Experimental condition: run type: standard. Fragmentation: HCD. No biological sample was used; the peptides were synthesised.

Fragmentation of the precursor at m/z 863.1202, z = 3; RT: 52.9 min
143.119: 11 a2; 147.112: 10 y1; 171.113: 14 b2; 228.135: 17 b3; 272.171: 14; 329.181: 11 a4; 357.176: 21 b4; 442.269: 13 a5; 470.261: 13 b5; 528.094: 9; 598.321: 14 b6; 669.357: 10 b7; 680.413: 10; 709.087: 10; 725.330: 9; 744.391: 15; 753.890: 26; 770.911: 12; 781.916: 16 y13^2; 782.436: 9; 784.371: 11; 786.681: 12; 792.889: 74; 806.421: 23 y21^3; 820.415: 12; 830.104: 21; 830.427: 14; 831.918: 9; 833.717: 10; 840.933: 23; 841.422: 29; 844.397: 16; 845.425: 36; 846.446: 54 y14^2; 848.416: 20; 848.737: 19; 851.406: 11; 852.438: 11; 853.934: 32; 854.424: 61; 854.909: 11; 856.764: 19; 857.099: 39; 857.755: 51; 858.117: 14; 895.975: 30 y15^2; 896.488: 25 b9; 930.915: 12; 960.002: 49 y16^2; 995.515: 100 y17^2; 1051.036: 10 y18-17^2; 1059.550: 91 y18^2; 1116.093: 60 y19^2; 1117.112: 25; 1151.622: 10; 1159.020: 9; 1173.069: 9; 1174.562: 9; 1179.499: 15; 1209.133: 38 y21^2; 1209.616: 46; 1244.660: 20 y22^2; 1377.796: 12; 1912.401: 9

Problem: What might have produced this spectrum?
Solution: {"VAGELQAQVEYNQRISLLNEGQK": "99%"}